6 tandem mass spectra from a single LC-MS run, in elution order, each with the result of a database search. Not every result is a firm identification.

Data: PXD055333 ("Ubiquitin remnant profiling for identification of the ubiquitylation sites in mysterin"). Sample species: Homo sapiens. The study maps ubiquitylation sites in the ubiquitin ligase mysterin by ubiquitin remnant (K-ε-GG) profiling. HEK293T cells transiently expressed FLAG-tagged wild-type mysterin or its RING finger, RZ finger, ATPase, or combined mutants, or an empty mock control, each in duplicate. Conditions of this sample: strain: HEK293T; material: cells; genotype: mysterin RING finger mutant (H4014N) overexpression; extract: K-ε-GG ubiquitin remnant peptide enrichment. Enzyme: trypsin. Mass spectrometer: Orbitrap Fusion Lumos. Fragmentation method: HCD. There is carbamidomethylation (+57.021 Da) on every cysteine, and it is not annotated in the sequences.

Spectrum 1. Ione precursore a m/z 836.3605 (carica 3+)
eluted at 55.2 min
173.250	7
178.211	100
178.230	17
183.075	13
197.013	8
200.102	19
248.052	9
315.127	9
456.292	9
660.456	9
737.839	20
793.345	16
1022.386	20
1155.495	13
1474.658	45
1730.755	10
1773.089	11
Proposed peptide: AQDGAAMEMQPLK[GG]SEEGGDGDEK
How sure: 0.60
Neutral mass: 2506.060 Da
Interpreted peaks:
173.250	7 <?>
178.211	100 <?>
178.230	17 <?>
183.075	13 <b2-NH3>
197.013	8 <?>
200.102	19 <b2>
248.052	9 <?>
315.127	9 <b3>
456.292	9 <?>
660.456	9 <?>
737.839	20 <y13++>
793.345	16 <y14-NH3++>
1022.386	20 <y10>
1155.495	13 <?>
1474.658	45 <y13>
1730.755	10 <?>
1773.089	11 <?>

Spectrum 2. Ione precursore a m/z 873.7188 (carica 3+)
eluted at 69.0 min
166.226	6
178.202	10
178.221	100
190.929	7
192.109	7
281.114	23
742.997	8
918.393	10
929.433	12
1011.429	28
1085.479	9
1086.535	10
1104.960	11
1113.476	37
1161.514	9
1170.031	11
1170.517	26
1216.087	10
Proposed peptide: KVEAKK[GG]EESEESDDDMGFGLFD
How sure: 0.25
Not ruled out: KVEAK[GG]KEESEESDDDMGFGLFD 0.20; K[GG]VEAKKEESEESDDDMGFGLFD 0.15
Neutral mass: 2618.135 Da
Interpreted peaks for the first candidate:
166.226	6 <?>
178.202	10 <?>
178.221	100 <?>
190.929	7 <?>
192.109	7 <?>
281.114	23 <y2>
742.997	8 <?>
918.393	10 <?>
929.433	12 <?>
1011.429	28 <b17++>
1085.479	9 <?>
1086.535	10 <?>
1104.960	11 <b19-NH3++>
1113.476	37 <b19++>
1161.514	9 <b20-NH3++>
1170.031	11 <b20++>
1170.517	26 <?>
1216.087	10 <?>

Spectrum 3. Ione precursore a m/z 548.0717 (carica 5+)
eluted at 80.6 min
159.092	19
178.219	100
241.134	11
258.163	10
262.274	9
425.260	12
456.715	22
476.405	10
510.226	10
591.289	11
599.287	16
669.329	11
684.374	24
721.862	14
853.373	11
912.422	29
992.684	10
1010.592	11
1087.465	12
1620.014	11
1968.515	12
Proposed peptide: GIWHNDNK[GG]TFLVWVNEEDHLR
How sure: 0.60
Neutral mass: 2735.322 Da
Interpreted peaks:
159.092	19 <immonium W>
178.219	100 <?>
241.134	11 <?>
258.163	10 <?>
262.274	9 <?>
425.260	12 <y3>
456.715	22 <y7++>
476.405	10 <?>
510.226	10 <?>
591.289	11 <?>
599.287	16 <y9++>
669.329	11 <y5>
684.374	24 <?>
721.862	14 <?>
853.373	11 <?>
912.422	29 <y7>
992.684	10 <?>
1010.592	11 <?>
1087.465	12 <?>
1620.014	11 <?>
1968.515	12 <?>

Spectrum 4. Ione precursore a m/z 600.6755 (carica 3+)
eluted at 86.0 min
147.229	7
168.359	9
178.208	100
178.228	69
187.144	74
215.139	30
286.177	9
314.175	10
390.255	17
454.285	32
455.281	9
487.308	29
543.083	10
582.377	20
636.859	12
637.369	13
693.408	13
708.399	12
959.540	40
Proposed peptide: TLAEIAK[GG]AELDGTILK
How sure: 0.85
Precursor mass error: +0.4 ppm; Bond coverage: 6 of 15; Neutral mass: 1799.005 Da
Interpreted peaks:
147.229	7 <?>
168.359	9 <?>
178.208	100 <?>
178.228	69 <?>
187.144	74 <y3++>
215.139	30 <b2>
286.177	9 <b3>
314.175	10 <?>
390.255	17 <?>
454.285	32 <?>
455.281	9 <?>
487.308	29 <?>
543.083	10 <?>
582.377	20 <?>
636.859	12 <y11++>
637.369	13 <?>
693.408	13 <y12++>
708.399	12 <?>
959.540	40 <y9>

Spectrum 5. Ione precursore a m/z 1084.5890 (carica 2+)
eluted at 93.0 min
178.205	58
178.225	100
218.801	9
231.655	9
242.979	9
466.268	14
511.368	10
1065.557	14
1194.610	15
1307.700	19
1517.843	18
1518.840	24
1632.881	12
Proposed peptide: [Gln->pyro-Glu]-QLLQANPILESFGNAK[GG]TVK
How sure: 0.85
Precursor mass error: -0.1 ppm; Bond coverage: 5 of 18; Neutral mass: 2167.163 Da
Interpreted peaks:
178.205	58 <?>
178.225	100 <?>
218.801	9 <?>
231.655	9 <?>
242.979	9 <?>
466.268	14 <b4>
511.368	10 <?>
1065.557	14 <y9>
1194.610	15 <y10>
1307.700	19 <y11>
1517.843	18 <y13>
1518.840	24 <y13 iso1>
1632.881	12 <?>

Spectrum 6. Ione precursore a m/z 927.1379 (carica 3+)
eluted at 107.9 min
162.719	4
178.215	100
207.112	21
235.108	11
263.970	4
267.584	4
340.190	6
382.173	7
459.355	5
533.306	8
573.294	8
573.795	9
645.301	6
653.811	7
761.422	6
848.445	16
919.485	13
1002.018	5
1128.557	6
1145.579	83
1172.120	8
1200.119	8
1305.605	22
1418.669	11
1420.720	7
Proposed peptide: SFFGPLELVEK[GG]LCPEASDIATSVR
How sure: 0.90
Precursor mass error: +0.7 ppm; Bond coverage: 8 of 23; Neutral mass: 2778.392 Da
Interpreted peaks:
162.719	4 <?>
178.215	100 <?>
207.112	21 <a2>
235.108	11 <b2>
263.970	4 <?>
267.584	4 <?>
340.190	6 <internal-PLE>
382.173	7 <b3>
459.355	5 <?>
533.306	8 <y5>
573.294	8 <y11++>
573.795	9 <y11++ iso1>
645.301	6 <internal-EK[GG]LC>
653.811	7 <?>
761.422	6 <y7>
848.445	16 <y8>
919.485	13 <y9>
1002.018	5 <?>
1128.557	6 <y11-NH3>
1145.579	83 <y11>
1172.120	8 <?>
1200.119	8 <?>
1305.605	22 <y12>
1418.669	11 <?>
1420.720	7 <?>